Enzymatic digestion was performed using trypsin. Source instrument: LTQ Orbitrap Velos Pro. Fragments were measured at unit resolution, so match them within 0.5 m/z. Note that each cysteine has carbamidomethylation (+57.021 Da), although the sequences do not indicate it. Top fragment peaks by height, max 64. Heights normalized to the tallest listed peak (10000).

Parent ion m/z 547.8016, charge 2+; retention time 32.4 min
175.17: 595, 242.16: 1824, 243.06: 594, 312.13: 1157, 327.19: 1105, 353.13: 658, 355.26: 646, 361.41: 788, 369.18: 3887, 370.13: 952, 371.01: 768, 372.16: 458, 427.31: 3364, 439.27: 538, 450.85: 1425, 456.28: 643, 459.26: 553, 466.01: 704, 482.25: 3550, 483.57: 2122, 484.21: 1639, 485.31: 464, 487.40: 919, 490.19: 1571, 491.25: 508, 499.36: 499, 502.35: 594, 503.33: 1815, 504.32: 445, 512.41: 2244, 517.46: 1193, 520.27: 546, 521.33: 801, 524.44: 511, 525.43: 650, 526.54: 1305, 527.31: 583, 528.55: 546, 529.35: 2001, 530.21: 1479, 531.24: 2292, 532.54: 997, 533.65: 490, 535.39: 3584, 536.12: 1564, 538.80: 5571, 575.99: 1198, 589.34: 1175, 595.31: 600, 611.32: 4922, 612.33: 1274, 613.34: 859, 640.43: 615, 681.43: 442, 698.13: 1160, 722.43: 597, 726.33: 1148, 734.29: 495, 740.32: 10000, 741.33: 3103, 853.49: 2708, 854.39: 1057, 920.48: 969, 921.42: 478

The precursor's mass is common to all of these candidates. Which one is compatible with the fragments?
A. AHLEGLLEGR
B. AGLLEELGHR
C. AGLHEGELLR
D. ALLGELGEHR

The answer is B, AGLLEELGHR.

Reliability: confident
Peak assignments:
| m/z | ion |
|---|---|
| 175.17 | y1 |
| 242.16 | b3 |
| 312.13 | y2 |
| 327.19 | a4 |
| 355.26 | b4 |
| 369.18 | y3 |
| 370.13 | y3 M+1 |
| 427.31 | y7^2+ |
| 456.28 | a5 |
| 482.25 | y4 |
| 484.21 | b5 |
| 485.31 | b5 M+1 |
| 512.41 | y9^2+ |
| 538.80 | parent-H2O^2+ |
| 595.31 | b6-H2O |
| 611.32 | y5 |
| 612.33 | y5 M+1 |
| 613.34 | b6 |
| 722.43 | y6-H2O |
| 726.33 | b7 |
| 740.32 | y6 |
| 741.33 | y6 M+1 |
| 853.49 | y7 |
| 854.39 | y7 M+1 |
| 920.48 | b9 |
| 921.42 | b9 M+1 |